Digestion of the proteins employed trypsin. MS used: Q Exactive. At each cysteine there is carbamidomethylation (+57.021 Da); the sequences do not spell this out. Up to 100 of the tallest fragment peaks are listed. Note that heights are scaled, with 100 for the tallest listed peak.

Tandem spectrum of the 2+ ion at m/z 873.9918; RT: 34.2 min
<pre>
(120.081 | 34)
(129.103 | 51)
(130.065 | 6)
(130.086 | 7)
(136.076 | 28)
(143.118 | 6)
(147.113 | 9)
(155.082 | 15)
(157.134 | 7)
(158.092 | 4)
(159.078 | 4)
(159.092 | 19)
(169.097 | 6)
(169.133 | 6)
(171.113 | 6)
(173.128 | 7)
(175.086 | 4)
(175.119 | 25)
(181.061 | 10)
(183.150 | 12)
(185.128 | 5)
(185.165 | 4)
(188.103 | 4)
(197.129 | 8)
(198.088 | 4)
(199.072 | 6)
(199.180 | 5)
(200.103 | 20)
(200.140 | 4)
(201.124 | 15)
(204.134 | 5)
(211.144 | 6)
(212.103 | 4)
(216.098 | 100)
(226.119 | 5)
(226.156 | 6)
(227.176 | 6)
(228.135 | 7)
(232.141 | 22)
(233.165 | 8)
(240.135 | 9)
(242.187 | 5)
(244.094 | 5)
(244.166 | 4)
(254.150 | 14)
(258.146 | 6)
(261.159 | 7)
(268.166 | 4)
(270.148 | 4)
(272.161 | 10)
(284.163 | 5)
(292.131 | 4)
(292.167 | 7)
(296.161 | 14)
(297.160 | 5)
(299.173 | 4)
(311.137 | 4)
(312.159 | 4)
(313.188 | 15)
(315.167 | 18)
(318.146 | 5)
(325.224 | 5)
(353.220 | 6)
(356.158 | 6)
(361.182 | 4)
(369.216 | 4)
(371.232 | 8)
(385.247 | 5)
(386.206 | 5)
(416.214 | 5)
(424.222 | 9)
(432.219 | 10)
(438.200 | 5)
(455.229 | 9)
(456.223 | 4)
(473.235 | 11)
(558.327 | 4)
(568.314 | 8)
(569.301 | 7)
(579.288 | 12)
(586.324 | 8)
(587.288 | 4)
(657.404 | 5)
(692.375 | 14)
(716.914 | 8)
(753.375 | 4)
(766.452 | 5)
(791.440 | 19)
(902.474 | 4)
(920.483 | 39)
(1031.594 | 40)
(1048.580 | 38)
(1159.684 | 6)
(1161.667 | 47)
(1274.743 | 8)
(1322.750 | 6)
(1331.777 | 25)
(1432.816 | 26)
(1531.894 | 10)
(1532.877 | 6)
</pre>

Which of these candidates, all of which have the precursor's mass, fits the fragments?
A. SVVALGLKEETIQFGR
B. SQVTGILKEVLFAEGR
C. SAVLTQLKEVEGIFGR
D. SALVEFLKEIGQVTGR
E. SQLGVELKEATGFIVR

B: SQVTGILKEVLFAEGR.

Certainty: 99%
Fragment annotation: Imm-F (120.081), int(GI-CO) (143.118), y(1)-NH3 (158.092), int(TG) (159.078), int(GI) (171.113), int(VT-CO) (173.128), y(1) (175.119), a(2) (188.103), b(2)-H2O (198.088), b(2)-NH3 (199.072), int(IL-CO) (199.180), int(QV-CO) (200.140), int(VT) (201.124), b(2) (216.098), int(IL) (227.176), int(QV) (228.135), y(2) (232.141), int(LF-CO) (233.165), int(KE-H2O) (240.135), int(LK) (242.187), int(TGI-H2O) (254.150), int(KE) (258.146), int(LF) (261.159), int(TGI) (272.161), b(3)-H2O (297.160), b(3) (315.167), int(LKE-H2O) (353.220), y(3) (361.182), int(LKE) (371.232), int(TGIL) (385.247), int(QVTG) (386.206), b(4) (416.214), y(4) (432.219), b(5)-H2O (455.229), b(5) (473.235), a(6) (558.327), b(6)-H2O (568.314), b(6)-NH3 (569.301), y(5) (579.288), b(6) (586.324), y(6) (692.375), y(13)++ (716.914), y(14)++ (766.452), y(7) (791.440), y(8)-H2O (902.474), y(8) (920.483), y(9) (1048.580), y(10) (1161.667), y(11) (1274.743), y(12) (1331.777), y(13) (1432.816), y(14) (1531.894)